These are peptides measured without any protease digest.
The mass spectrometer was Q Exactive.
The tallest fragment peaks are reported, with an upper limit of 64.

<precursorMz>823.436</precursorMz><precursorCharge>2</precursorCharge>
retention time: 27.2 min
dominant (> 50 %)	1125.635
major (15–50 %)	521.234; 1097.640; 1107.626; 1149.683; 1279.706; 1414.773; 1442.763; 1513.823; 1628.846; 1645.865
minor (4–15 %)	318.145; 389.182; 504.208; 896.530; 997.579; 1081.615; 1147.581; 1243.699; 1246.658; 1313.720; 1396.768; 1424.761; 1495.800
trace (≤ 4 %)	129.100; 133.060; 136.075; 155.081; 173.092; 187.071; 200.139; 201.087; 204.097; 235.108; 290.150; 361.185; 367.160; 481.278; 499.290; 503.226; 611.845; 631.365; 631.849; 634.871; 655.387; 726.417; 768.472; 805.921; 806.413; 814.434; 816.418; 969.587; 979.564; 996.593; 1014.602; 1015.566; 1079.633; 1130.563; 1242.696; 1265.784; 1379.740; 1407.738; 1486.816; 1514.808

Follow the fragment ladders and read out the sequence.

The 2+ precursor ion, m/z 823.436, has neutral mass 1644.857 Da.

The y series goes from the C-terminus, and its starting value is water plus a proton (19.018):
y1 133.060: +114.042 = N
y2 204.097: +71.037 = A
y3 367.160: +163.063 = Y
y5 521.234: +154.074 = maybe G + P; order not shown
y? 1147.581: +626.347 = a gap, left open
y? 1246.658: +99.077 = V
Between the last y ion and the whole peptide (MH+): 399.21 = a gap, left open

Series: b; read from: N-terminus; start: a proton (1.007):
b2 201.087: +200.080 = maybe A + E, or C + P; order not shown
b? 499.290: +298.203 = a gap, left open
b? 655.387: +156.097 = R
b? 768.472: +113.085 = L/I
b? 896.530: +128.058 = Q
b? 997.579: +101.049 = T
b? 1125.635: +128.056 = Q
b? 1279.706: +154.071 = maybe G + P; order not shown
b? 1442.763: +163.057 = Y
Delta mass, final b ion to full peptide (MH+ minus water): 185.09 = maybe A + N, or G + Q; order not shown

The complement of y 1246.658 lies 199.13 from b 201.087: maybe A + K; order not shown

Partial sequence: [200.080 Da][199.13 Da]VRLQTQ[154.071 Da]YAN. L stands for leucine or isoleucine, which have the same mass.

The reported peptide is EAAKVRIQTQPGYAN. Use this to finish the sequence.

Gap 200.080 -> EA (200.080)
Gap 199.13 -> AK (199.132)
Gap 154.071 -> PG (154.074)
Whole peptide: calculated 1644.858 Da, measured 1644.857.

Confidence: 99%
Interpreted peaks: 133.060 y1, 136.075 Imm-Y, 155.081 internal PG, 173.092 a2, 187.071 y2-NH3, 200.139 internal AK, 201.087 b2, 204.097 y2, 235.108 internal YA, 318.145 internal PGY, 367.160 y3, 389.182 internal PGYA, 481.278 b5-H2O, 499.290 b5, 504.208 y5-NH3, 521.234 y5, 611.845 b11 2+, 631.849 b12-NH3 2+, 655.387 b6, 768.472 b7, 814.434 p-H2O 2+, 896.530 b8, 969.587 a9, 979.564 b9-H2O, 997.579 b9, 1097.640 a10, 1107.626 b10-H2O, 1125.635 b10, 1130.563 y10-NH3, 1147.581 y10, 1246.658 y11, 1279.706 b12, 1414.773 a13, 1424.761 b13-H2O, 1442.763 b13, 1495.800 b14-H2O, 1513.823 b14, 1645.865 p